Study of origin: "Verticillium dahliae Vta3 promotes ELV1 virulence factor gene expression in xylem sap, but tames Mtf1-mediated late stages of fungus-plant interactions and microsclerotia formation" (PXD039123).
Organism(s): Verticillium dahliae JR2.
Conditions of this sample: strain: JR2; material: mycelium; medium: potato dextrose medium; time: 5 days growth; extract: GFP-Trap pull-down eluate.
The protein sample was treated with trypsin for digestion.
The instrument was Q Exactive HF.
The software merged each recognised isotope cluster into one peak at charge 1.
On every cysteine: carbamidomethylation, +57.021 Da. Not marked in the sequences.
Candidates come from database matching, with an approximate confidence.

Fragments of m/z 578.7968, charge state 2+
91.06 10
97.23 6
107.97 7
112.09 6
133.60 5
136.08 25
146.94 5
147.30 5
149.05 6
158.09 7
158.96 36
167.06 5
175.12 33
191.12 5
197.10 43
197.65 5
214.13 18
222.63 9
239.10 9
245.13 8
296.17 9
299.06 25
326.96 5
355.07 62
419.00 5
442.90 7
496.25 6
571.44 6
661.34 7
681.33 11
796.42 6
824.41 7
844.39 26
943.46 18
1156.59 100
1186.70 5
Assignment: GRVYANYASR
Assignment confidence: confident
Runners-up: n/a
PTMs: none
Backbone bonds with an ion: 6 of 9
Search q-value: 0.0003
Precursor neutral mass: 1155.579 Da
Fragment matches:
112.09	imm(R-NH3)
136.08	imm(Y)
158.09	y1-NH3
175.12	y1
197.10	b2-NH3
214.13	b2
245.13	y2-NH3
296.17	b3-NH3
496.25	y4
661.34	b6
681.33	y6
824.41	b7
844.39	y7
943.46	y8
1156.59	p